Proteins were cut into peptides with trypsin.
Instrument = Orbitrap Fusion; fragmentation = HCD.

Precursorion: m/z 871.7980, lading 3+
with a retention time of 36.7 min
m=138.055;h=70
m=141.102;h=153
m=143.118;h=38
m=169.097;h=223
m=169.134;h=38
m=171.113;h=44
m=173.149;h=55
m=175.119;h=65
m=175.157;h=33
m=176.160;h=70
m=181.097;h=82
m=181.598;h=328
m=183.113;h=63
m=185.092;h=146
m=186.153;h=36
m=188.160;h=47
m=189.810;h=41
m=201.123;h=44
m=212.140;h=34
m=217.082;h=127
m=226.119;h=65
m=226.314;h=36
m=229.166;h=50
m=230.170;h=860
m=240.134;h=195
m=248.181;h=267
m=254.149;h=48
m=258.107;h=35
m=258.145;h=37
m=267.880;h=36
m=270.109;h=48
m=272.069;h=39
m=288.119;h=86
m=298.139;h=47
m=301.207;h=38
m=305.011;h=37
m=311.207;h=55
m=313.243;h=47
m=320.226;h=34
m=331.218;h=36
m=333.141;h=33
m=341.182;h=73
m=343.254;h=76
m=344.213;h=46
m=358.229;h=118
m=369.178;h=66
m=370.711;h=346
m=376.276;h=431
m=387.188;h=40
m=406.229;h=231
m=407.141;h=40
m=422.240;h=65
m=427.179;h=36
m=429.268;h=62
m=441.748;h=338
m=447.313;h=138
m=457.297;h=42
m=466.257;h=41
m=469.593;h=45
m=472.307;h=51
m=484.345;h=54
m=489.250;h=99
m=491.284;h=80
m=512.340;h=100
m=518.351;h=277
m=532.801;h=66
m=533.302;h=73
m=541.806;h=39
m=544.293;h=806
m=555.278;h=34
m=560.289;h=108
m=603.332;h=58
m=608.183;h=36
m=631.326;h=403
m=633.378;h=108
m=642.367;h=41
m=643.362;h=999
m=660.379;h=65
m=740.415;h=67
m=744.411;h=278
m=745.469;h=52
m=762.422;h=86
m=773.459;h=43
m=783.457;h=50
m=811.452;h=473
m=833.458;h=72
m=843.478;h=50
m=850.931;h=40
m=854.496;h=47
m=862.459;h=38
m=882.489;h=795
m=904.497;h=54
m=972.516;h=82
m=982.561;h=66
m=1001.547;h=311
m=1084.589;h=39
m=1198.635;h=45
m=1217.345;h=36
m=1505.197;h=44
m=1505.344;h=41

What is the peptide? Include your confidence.
  [TMT6plex]-QADVPAAVTDAAATTPAAEDAAK[TMT6plex] - 99%

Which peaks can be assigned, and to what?
141.102,internal PA-CO
143.118,internal AV-CO
169.097,internal PA
171.113,internal AV
183.113,internal VT-H2O
201.123,internal VT
217.082,internal TD
230.170,tag ion
240.134,internal PAA
258.107,internal DAA
270.109,internal TDA-H2O
288.119,internal TDA
341.182,internal TPAA
358.229,b1
369.178,internal PAAE
376.276,y1
387.188,internal AVTD
429.268,b2
447.313,y2
518.351,y3
544.293,b3
555.278,internal PAAVTD
633.378,y4
643.362,b4
740.415,b5
744.411,y5-H2O
762.422,y5
783.457,a6
811.452,b6
833.458,y6
854.496,a7
882.489,b7
904.497,y7
1001.547,y8
1084.589,y9-H2O

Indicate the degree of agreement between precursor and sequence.
Calculation gives m/z 871.7972, hence an error of +0.9 ppm.

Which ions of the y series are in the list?
y1, y2, y3, y4, y5, y6, y7 and y8.

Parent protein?
Neuromodulin (Gap43, P07936), residues 158 to 180.

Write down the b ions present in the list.
b1, b2, b3, b4, b5, b6 and b7.